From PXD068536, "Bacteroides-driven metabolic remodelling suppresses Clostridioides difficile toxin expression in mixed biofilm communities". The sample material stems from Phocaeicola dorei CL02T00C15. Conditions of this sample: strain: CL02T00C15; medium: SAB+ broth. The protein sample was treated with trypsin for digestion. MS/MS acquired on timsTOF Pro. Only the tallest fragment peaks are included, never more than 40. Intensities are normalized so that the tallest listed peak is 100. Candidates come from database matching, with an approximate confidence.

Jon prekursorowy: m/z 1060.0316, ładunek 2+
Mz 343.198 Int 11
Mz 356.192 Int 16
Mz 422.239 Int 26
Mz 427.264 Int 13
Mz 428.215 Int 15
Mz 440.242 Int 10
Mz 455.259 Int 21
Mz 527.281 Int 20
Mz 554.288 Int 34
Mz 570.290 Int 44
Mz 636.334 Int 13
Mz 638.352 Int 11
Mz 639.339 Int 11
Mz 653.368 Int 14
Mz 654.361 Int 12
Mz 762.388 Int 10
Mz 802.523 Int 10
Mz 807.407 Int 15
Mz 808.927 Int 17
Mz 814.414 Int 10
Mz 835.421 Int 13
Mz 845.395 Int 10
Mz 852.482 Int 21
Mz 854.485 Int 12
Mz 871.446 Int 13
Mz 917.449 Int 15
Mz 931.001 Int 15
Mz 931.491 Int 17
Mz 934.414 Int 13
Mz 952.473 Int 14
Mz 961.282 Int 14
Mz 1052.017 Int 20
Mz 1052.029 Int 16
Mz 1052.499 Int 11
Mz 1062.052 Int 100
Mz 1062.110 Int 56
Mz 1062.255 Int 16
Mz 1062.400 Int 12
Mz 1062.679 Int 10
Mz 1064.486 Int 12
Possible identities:
* LGNAVDPFGAIEQYGSDPLR | 0.90
Mods: none; Cleavages seen: 7 of 19; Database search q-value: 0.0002; From protein: Isoleucine--tRNA ligase (ileS, A0A5C6KZD2); Protein's organism: Phocaeicola dorei; Neutral mass: 2118.049 Da; Order not shown by the fragments: L1-A4, P7-F8, A10-I11, E12-Q13, Y14-R20
Explained peaks:
  356.19 b4
  427.26 a5
  455.26 b5
  570.29 b6
  807.41 y7
  814.41 b8
  871.45 b9
  917.45 y8-H2O
  1064.49 y9